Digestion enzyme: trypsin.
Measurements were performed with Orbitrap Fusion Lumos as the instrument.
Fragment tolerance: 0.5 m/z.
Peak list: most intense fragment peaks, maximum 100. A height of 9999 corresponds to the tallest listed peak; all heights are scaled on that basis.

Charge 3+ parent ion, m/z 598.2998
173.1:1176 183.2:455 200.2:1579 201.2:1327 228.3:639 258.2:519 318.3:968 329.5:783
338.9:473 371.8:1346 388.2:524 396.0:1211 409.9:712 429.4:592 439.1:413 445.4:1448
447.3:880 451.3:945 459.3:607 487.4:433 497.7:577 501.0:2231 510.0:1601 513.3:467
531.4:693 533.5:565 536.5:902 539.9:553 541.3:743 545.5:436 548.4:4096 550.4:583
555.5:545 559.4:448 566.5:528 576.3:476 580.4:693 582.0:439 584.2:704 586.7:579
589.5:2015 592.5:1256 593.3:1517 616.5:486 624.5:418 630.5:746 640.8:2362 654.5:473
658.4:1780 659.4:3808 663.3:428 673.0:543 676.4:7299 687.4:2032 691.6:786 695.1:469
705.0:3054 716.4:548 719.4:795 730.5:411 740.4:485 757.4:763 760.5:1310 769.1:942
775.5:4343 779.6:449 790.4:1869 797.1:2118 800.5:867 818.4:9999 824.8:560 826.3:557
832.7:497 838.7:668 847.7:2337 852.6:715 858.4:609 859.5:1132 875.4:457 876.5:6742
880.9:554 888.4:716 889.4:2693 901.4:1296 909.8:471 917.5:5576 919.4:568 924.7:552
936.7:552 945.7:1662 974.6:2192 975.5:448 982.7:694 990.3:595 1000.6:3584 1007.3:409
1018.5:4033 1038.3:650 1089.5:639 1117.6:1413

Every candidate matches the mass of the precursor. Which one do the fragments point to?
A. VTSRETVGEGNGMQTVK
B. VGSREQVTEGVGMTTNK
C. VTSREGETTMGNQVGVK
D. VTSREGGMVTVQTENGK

D, namely VTSREGGMVTVQTENGK. How many b and y ions match? 5 for A, 8 for B, 6 for C and 24 for D.

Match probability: 0.99
Fragment ions: 173.1: a2, 318.3: y3, 447.3: y4, 459.3: b9 2+, 501.0: b10-H2O 2+, 510.0: b10 2+, 548.4: y5, 592.5: precursor-H2O 3+, 630.5: b6, 658.4: y6-H2O, 659.4: y6-NH3 or a7, 676.4: y6, 687.4: b7, 757.4: y7-H2O, 775.5: y7, 797.1: y15 2+, 800.5: b8-H2O, 818.4: b8, 847.7: y16 2+, 859.5: y8-NH3, 876.5: y8, 917.5: b9, 1000.6: b10-H2O, 1018.5: b10, 1117.6: b11